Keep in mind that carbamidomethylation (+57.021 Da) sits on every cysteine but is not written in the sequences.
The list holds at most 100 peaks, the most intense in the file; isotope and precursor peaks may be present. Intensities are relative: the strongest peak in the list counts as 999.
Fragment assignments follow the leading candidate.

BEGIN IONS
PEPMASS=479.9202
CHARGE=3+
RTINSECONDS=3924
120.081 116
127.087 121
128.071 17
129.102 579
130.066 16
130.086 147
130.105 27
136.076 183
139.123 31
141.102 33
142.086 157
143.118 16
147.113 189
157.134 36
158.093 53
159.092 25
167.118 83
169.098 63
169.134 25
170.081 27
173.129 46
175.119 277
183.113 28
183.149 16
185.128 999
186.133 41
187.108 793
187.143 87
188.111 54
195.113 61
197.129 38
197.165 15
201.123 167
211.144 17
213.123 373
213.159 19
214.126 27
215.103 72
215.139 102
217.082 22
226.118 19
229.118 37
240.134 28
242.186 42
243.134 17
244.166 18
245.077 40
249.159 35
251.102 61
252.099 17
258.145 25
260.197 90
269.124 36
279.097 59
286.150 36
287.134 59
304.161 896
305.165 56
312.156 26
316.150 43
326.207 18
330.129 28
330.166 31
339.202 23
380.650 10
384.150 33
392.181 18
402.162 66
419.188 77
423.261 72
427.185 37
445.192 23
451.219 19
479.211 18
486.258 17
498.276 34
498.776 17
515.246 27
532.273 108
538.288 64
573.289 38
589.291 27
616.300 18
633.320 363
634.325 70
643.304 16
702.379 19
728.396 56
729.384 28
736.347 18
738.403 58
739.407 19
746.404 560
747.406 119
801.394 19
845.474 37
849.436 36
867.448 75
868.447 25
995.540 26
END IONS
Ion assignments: 147.113 (y1), 260.197 (y2), 423.261 (y3), 538.288 (y4), 738.403 (y6), 867.448 (y7), 995.540 (y8), 498.276 (y8(2+)), 215.103 (b2), 330.129 (b3), 129.102 (y1-H2O), 130.086 (y1-NH3), 242.186 (y2-H2O), 849.436 (y7-H2O), 187.108 (a2), 312.156 (ESI-H2O internal), 316.150 (SID internal), 330.166 (ESI internal), 392.181 (IDY internal), 445.192 (ESID internal), 479.211 (SIDY internal), 486.258 (DLKE internal), 136.076 (immonium Y), 130.105 (y1-H2O+i), 188.111 (a2+i), 498.776 (y8(2+)+i), 739.407 (y6+i), 868.447 (y7+i)
Call: DVDLKESIDYLK
P(correct): 99%
Calculated monoisotopic mass: 1436.7399 Da; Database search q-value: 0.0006; Source protein: Glutamate mutase epsilon subunit (glmE, Q73KI2); Protein positions: 29-40; Species: Treponema denticola; Neutral mass: 1436.739 Da; Residues the ladder does not order: D1-V2, S7-I8

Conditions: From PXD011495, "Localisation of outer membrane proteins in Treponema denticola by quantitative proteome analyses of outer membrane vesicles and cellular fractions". The sample comes from Treponema denticola ATCC 35405. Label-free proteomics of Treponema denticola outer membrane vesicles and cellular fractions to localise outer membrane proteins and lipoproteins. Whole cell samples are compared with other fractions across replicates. Conditions of this sample: strain: ATCC 35405. Digestion: trypsin. The mass spectrometer was Q Exactive.